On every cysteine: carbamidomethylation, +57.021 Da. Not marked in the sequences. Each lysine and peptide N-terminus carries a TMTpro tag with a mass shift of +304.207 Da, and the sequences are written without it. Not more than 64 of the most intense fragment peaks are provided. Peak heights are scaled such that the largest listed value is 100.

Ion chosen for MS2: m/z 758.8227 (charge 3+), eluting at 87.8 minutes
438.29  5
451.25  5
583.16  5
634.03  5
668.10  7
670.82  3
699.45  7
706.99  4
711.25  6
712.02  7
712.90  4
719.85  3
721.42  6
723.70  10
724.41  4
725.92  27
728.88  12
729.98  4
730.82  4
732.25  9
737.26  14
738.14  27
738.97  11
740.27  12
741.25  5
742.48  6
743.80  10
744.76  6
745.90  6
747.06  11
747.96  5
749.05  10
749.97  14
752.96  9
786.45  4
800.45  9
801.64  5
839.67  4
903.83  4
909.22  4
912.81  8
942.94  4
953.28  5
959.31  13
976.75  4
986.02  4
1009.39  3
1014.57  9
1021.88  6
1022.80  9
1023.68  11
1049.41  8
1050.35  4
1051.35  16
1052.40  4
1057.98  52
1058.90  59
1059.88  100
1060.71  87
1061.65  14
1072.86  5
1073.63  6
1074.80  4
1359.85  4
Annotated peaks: {"y1": 451.25, "b6²⁺": 668.10, "b8²⁺": 912.81, "prec-H2O³⁺": 752.96}
What it could be:
- KLQNLEGKK [fairly confident]
Mods: only the fixed ones | Elemental formula: C78[13C]28H184N18[15N]8O26 | Theoretical neutral mass: 2273.4577 Da | Precursor error: -5.0 ppm | Matched intensity: 4% | Bonds covered: 2 of 8 | Source protein: ADP-ribosylation factor GTPase-activating protein 2 (ARFGAP2, Q8N6H7) | Species: Homo sapiens

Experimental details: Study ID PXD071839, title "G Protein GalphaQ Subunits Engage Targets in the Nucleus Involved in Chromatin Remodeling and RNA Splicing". Organism: Homo sapiens. Proximity labeling screen to identify signaling partners of the G protein alpha subunit Galphaq in HEK293A cells using TurboID fused to wild-type or constitutively active (Q209L) Galphaq, with a plasma membrane-targeted TurboID-CaaX as a non-specific control, each in triplicate. Biotinylated proteins were captured by streptavidin and quantified by TMT10plex multiplexed LC-MS/MS. Recorded for this sample: strain: HEK293A; material: cells; extract: streptavidin pulldown of biotinylated proteins; multiplexed conditions: Galphaq(Q209L)-TurboID, Galphaq(wild type)-TurboID, TurboID-CaaX control. The protease used was trypsin. MS2 spectra: CID, acquired on Orbitrap Fusion. MS2 resolution: low (0.5 m/z tolerance).